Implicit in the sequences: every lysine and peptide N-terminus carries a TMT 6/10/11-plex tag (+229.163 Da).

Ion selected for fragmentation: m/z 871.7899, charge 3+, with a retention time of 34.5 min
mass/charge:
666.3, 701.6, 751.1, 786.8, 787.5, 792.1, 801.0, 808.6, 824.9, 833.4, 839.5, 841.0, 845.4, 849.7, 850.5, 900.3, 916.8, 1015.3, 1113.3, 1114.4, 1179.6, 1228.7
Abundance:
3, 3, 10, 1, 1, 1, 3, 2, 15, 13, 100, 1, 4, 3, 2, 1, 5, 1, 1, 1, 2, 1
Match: EEETS[Phospho]IDVAGKPNEVTK [about even]; alternatively EEET[Phospho]SIDVAGKPNEVTK [less likely]
Protein match: Monocarboxylate transporter 1 (SLC16A1, P53985) | Position in protein: 463-479
What each peak is (first sequence): parent-H3PO4+++ 839.5 | y10++ 751.1 | y9++ 701.6

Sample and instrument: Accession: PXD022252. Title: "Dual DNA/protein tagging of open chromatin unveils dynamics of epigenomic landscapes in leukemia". This sample is of Homo sapiens origin. Experimental condition: material: nuclear lysate; extract: streptavidin enrichment of biotin-tagged chromatin proteins. Cleavage enzyme: trypsin. Note that the data were acquired on LTQ Orbitrap with CID fragmentation. Fragment m/z values are accurate only to about 0.5.